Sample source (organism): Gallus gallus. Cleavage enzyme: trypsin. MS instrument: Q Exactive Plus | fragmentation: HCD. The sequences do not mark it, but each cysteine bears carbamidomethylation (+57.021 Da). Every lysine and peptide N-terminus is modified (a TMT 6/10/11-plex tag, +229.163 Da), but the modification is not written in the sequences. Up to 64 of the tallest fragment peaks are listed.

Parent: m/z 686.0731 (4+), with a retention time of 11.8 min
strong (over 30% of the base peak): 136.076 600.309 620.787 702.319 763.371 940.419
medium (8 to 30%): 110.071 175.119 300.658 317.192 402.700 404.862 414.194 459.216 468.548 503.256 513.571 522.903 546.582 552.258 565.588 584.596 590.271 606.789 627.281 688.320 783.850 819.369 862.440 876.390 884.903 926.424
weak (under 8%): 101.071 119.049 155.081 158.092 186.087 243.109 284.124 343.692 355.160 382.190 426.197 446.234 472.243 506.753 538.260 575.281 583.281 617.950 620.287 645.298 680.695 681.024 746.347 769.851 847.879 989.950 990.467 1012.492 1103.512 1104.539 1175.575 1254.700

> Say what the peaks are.
175.12  y1+ +R
317.19  y3+ +AA
446.23  y4+ +E
503.26  y5+ +G
600.31  y6+ +P
300.66  y6++
763.37  y7+ +Y
382.19  y7++
862.44  y8+ +V
1104.54  y11+ +GGQ
1175.58  y12+ +A
343.69  b4++
472.24  b6++ +EQ
1103.51  b7+ +C
552.26  b7++
620.79  b8++ +H
414.19  b8+++
702.32  b9++ +Y
468.55  b9+++
783.85  b10++ +Y
522.90  b10+++
819.37  b11++ +A
546.58  b11+++
847.88  b12++ +G
565.59  b12+++
876.39  b13++ +G
584.60  b13+++
940.42  b14++ +Q
627.28  b14+++
989.95  b15++ +V
158.09  y1-NH3+
583.28  y6-NH3+
746.35  y7-NH3+
155.08  internal PG
186.09  internal GQ
243.11  internal GGQ
284.12  internal PGE
355.16  internal PGEA
426.20  internal PGEAA
101.07  imm(Q)
110.07  imm(H)
136.08  imm(Y)

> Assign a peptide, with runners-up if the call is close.
#1 QRGDEQCHYYAGGQVYPGEAAR: secure, 99%

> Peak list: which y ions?
y1, y3, y4, y5, y6, y7, y8, y11 and y12.

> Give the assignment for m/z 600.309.
m/z 600.309 is due to y6+, that is, the last 6 residues (PGEAAR), charge 1+.